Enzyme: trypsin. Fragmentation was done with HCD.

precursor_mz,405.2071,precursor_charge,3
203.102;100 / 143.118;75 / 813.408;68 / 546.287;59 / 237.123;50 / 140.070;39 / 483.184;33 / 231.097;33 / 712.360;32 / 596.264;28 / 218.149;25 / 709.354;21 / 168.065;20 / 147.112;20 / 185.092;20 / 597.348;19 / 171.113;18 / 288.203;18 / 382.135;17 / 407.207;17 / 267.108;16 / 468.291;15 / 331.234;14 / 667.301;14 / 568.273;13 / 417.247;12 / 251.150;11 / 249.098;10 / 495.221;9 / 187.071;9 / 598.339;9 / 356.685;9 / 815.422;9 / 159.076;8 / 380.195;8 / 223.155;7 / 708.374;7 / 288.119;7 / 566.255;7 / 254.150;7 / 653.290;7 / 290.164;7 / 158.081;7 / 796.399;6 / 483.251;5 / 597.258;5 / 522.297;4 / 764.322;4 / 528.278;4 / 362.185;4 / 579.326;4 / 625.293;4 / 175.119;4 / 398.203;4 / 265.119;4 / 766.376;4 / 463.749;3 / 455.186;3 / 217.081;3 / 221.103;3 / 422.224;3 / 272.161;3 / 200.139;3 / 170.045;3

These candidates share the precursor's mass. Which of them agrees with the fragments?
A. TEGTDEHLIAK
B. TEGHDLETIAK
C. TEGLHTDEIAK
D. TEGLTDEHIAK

TEGLTDEHIAK, listed as D. Match counts for b and y ions: 6 for A, 7 for B, 8 for C and 11 for D.

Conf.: 99%
Marked peaks:
y1	147.11
y2-H2O	200.14
a2	203.10
y2	218.15
b2	231.10
internal GLT-H2O	254.15
internal GLT	272.16
b3	288.12
y5-H2O 2+	290.16
y3	331.23
y6 2+	356.69
internal EHI	380.20
internal DEH	382.14
y7-H2O 2+	398.20
y7 2+	407.21
y8 2+	463.75
y4	468.29
internal TDEH	483.18
y9-H2O 2+	483.25
internal DEHI	495.22
y5-H2O	579.33
y6	712.36
y7	813.41